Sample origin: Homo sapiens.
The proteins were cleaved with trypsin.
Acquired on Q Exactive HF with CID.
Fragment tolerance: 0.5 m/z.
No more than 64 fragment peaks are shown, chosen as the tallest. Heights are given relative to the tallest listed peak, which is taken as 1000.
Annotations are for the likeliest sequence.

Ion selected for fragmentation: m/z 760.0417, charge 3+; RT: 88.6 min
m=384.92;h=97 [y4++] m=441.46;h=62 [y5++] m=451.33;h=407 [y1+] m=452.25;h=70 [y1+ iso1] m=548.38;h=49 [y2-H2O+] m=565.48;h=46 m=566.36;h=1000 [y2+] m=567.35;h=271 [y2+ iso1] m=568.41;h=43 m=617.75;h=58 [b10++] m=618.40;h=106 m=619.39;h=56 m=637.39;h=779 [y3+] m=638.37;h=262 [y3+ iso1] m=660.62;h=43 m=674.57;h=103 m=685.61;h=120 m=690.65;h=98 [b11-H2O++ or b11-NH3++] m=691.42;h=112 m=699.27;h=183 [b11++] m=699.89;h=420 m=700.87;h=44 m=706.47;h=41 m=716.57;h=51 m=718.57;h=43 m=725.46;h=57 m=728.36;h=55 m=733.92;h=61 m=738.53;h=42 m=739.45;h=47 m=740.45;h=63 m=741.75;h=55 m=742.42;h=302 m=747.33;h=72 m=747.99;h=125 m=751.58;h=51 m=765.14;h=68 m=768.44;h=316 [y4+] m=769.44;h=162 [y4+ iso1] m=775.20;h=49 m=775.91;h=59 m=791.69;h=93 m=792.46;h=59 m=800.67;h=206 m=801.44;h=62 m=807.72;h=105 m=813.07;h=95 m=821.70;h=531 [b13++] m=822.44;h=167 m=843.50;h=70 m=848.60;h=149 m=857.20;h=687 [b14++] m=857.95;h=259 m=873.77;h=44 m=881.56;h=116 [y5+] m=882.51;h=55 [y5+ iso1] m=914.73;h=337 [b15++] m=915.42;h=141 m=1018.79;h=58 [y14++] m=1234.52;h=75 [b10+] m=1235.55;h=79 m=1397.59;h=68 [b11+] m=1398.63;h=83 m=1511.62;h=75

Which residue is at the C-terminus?
Lysine, written K.

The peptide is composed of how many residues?
Residue count: 16.

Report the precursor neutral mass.
2277.103 Da, found by subtracting 1.00728 from the m/z and multiplying the difference by 3.

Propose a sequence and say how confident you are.
LEYNYNSHNVYIMADK(tmtpro)
Estimated probability: 0.99

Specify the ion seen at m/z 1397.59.
m/z 1397.59 represents b11+, namely the first 11 residues (LEYNYNSHNVY), charge 1+.

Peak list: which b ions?
b10, b11, b13, b14 and b15.

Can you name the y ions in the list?
y1, y2, y3, y4, y5 and y14.

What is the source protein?
Green fluorescent protein (GFP, P42212, Aequorea victoria), residues 141 to 156.